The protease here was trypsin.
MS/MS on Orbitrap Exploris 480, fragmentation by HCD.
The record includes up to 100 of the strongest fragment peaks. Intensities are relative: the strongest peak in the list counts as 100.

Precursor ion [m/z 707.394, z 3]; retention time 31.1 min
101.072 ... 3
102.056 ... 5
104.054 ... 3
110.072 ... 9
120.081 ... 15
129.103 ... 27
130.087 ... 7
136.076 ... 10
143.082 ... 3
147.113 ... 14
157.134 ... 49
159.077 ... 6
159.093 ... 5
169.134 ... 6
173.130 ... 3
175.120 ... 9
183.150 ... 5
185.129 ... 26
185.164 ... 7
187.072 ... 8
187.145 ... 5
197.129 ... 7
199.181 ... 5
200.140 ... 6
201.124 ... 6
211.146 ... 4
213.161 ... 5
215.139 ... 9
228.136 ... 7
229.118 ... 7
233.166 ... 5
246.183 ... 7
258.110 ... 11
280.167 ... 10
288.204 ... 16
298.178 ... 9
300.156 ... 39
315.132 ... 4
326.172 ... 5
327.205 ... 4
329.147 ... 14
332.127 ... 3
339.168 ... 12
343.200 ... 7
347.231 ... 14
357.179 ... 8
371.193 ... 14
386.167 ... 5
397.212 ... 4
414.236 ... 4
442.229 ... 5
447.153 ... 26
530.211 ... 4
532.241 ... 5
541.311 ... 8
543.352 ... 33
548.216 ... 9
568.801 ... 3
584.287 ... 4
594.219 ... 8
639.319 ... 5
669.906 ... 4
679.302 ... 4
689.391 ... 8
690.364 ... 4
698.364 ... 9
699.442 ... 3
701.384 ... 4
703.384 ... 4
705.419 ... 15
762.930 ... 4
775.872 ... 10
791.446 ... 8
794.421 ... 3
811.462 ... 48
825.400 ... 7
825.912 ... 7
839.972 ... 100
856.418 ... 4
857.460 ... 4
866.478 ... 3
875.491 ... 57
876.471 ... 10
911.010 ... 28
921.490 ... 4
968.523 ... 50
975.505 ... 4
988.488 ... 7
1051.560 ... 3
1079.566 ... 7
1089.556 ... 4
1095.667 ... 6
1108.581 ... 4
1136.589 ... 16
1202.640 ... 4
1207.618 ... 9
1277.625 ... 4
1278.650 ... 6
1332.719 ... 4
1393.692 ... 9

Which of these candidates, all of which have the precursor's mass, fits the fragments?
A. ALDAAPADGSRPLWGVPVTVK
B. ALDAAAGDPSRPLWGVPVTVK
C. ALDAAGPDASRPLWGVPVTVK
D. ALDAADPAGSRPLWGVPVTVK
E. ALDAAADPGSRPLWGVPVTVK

Candidate C. Per candidate, the matched b and y ions number 16 for A, 15 for B, 18 for C, 15 for D and 15 for E.

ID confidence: 99%
Ions assigned: 129.10 y1-H2O | 130.09 y1-NH3 | 143.08 int AA | 147.11 y1 | 157.13 a2 | 159.08 int AS | 159.09 imm. W | 169.13 int VP-CO | 173.13 int VT-CO | 183.15 int PL-CO | 185.13 b2 | 187.07 int DA | 197.13 int VP | 201.12 int VT | 211.15 int PL | 215.14 y4-NH3(2+) | 229.12 int LD | 246.18 y2 | 258.11 int DAA | 280.17 int PVT-H2O | 298.18 int PVT | 300.16 b3 | 315.13 int DAAG | 343.20 a4 | 347.23 y3 | 371.19 b4 | 414.24 a5 | 442.23 b5 | 543.35 y5 | 669.91 y12(2+) | 699.44 y7 | 701.38 precursor-H2O(3+) | 705.42 y13(2+) | 762.93 y14(2+) | 811.46 y15(2+) | 839.97 y16(2+) | 866.48 y17-H2O(2+) | 875.49 y17(2+) | 911.01 y18(2+) | 968.52 y19(2+) | 1095.67 y10